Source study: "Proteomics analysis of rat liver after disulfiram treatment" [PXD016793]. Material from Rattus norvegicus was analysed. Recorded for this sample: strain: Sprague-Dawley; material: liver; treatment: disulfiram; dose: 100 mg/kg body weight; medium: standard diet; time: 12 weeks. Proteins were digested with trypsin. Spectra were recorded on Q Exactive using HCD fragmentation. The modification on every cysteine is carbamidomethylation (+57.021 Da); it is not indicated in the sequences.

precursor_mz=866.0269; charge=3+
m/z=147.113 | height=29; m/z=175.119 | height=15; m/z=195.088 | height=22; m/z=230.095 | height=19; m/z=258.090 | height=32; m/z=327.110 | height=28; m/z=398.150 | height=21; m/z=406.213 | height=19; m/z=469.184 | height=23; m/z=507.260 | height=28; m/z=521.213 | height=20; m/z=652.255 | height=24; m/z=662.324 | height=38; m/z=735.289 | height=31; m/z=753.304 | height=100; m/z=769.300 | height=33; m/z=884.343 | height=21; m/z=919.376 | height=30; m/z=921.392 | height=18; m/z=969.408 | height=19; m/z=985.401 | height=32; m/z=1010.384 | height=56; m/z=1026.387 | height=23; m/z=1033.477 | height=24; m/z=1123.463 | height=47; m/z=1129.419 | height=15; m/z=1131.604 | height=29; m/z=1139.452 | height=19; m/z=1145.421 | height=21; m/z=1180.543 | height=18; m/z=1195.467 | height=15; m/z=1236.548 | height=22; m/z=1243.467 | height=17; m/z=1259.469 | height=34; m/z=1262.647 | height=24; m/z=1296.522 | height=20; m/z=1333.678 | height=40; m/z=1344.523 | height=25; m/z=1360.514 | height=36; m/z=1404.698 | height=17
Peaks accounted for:
147.113  y_1 +K
406.213  y_3 +CV
507.260  y_4 +T
884.343  y_7 +DDM[Oxidation]
985.401  y_8 +T
1145.421  y_9 +C
1259.469  y_10 +N
1360.514  y_11 +T
195.088  b_2 +HG
521.213  b_4 +YY
652.255  b_5 +M
753.304  b_6 +T
1010.384  b_8 +PC
1123.463  b_9 +I
1236.548  b_10 +L
921.392  y_8-CH4SO
1195.467  y_10-CH4SO
1296.522  y_11-CH4SO
735.289  b_6-H2O
230.095  int PC-CO
258.090  int PC
Suggested sequence: HGYYMTPCILTNCTDDM[Oxidation]TCVK
Reliability: 0.99
Alternatives: n/a
Modified residues: oxidation on M17
Chemical formula: C107H166N28O37S5
Calculated mass: 2595.0572 Da
Bond coverage: 14 of 20
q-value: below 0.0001
Protein: 4-trimethylaminobutyraldehyde dehydrogenase (Aldh9a1, Q9JLJ3)
Residues: 369-389
Taxon: Rattus norvegicus